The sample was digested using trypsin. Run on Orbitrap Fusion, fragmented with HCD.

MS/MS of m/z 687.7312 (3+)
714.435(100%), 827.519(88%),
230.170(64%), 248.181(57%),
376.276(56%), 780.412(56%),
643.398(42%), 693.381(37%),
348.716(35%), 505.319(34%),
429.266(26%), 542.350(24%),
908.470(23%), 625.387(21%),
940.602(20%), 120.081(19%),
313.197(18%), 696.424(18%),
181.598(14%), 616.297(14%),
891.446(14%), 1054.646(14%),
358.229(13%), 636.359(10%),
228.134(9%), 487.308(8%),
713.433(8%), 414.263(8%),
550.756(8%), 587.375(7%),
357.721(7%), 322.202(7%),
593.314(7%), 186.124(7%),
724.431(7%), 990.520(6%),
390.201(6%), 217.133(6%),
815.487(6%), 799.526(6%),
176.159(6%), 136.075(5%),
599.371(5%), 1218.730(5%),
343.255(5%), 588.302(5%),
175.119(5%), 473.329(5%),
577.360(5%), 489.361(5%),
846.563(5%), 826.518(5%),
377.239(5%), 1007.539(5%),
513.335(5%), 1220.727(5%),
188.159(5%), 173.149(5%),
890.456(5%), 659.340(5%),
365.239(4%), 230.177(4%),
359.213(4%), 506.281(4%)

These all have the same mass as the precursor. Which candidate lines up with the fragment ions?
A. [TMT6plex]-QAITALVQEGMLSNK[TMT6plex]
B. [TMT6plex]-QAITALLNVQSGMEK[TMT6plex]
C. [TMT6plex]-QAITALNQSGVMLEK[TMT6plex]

Choice B, [TMT6plex]-QAITALLNVQSGMEK[TMT6plex]. b and y ions matched: 10 for A, 15 for B and 8 for C.

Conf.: almost certain
Matched peaks:
- int. LN, 228.13
- tag ion, 230.17
- b1, 358.23
- y1, 376.28
- b2, 429.27
- y2-H2O, 487.31
- y2, 505.32
- b3, 542.35
- b4-H2O, 625.39
- y3, 636.36
- b4, 643.40
- y4, 693.38
- b5-H2O, 696.42
- b5, 714.44
- y5, 780.41
- a6, 799.53
- b6, 827.52
- y6-H2O, 890.46
- y6-NH3, 891.45
- y6, 908.47
- b7, 940.60
- y7-NH3, 990.52
- y7, 1007.54
- b8, 1054.65